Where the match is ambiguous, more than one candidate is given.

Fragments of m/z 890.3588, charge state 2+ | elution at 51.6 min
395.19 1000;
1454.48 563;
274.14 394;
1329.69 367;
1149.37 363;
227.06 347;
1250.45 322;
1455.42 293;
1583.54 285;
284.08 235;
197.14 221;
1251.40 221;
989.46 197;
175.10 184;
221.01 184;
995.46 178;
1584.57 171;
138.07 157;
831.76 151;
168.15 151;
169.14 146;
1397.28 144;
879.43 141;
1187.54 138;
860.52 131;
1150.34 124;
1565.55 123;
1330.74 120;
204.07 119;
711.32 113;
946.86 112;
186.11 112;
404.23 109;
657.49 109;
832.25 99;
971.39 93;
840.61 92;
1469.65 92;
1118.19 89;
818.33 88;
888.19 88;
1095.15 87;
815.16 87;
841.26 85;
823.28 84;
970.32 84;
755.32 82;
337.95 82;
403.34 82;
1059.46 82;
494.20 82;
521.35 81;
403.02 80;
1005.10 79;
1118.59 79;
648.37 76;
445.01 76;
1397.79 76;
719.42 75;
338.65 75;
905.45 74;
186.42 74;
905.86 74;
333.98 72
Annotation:
y1	175.10
b2	197.14
y3	395.19
y13-H2O(2+)	831.76
y13(2+)	841.26
y7-H2O	971.39
y7	989.46
y8	1149.37
y8+i	1150.34
y9	1250.45
y9+i	1251.40
y11	1454.48
y11+i	1455.42
y12-H2O	1565.55
y12	1583.54
y12+i	1584.57
Peptide candidates: {"VPEGFTC[+57.0215]D[+57.0215]C[+57.0215]FDGYR": "70%", "VPEGFTC[+57.0215]DC[+57.0215]FD[+57.0215]GYR": "20%"}
The fragments leave the site open.
Measured neutral mass: 1778.703 Da

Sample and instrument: The digesting enzyme was trypsin. The technique used to fragment the peptides was HCD. Fragment m/z values are accurate only to about 0.5.